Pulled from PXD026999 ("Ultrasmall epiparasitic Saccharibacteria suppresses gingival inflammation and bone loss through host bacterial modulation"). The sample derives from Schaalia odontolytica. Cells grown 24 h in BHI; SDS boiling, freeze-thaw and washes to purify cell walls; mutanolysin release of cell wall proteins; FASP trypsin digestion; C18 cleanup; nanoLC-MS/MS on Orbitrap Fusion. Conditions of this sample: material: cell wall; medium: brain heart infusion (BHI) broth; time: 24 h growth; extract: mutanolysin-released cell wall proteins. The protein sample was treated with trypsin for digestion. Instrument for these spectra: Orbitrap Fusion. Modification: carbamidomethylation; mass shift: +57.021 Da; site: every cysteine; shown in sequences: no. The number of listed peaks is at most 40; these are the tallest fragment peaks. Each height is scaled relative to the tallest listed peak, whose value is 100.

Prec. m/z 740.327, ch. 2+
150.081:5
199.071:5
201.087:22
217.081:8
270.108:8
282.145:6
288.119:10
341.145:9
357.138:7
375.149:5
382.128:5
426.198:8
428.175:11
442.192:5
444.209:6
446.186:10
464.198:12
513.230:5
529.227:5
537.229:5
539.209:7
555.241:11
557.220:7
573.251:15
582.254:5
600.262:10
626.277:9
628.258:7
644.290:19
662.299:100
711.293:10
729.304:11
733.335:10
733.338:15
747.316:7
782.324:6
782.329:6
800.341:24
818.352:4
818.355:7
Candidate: EASASEATAPTTGSEA (probable)
Mods: none
Elemental formula: C58H94N16O29
Theoretical neutral mass: 1478.6373 Da
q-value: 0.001
Protein: Small ribosomal subunit protein uS3 (rpsC, A0A0V8RY36)
Observed mass: 1478.639 Da
Order taken from the database: E1-A2, A4-S5, E6-T8, P10-T11, T12-A16
Peaks accounted for: 464.198 y5, 662.299 y7 +PT, 733.338 y8 +A, 201.087 b2 +EA, 288.119 b3 +S, 446.186 b5 +AS, 747.316 b8 +EAT, 818.352 b9 +A, 644.290 y7-H2O, 270.108 b3-H2O, 341.145 b4-H2O, 428.175 b5-H2O, 557.220 b6-H2O, 628.258 b7-H2O, 729.304 b8-H2O, 800.341 b9-H2O, 199.071 internal-SE-H2O, 217.081 internal-SE, 375.149 internal-SASE, 444.209 internal-PTTGS, 573.251 internal-PTTGSE